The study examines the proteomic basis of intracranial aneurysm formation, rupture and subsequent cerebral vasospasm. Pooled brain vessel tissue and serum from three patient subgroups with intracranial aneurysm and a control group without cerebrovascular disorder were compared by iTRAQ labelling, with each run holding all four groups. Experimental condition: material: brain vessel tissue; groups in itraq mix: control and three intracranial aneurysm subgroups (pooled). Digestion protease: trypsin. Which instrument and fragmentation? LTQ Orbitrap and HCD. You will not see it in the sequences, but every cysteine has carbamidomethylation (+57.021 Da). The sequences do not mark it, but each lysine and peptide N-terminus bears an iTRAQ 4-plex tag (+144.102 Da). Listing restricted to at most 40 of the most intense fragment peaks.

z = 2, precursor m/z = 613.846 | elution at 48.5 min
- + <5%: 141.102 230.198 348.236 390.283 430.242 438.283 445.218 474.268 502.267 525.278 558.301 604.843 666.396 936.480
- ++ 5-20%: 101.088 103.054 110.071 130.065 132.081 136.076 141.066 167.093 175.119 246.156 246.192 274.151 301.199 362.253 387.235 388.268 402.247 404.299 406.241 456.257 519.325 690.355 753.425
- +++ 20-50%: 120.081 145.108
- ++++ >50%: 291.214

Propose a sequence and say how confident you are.
1) ELSSFIDK: almost certain

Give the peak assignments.
291.214 y1, 145.108 tag ion, 120.081 Imm-F, 406.241 y2, 387.235 b2, 456.257 b3-H2O, 519.325 y3, 274.151 b1, 690.355 b5-H2O, 246.156 a1, 753.425 y5, 666.396 y4, 604.843 precursor-H2O++, 474.268 b3, 936.480 b7

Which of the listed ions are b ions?
b1, b2, b3 and b7.

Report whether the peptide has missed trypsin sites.
Zero missed sites.

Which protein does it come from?
Vitamin D-binding protein (GC, P02774), residues 395 to 402.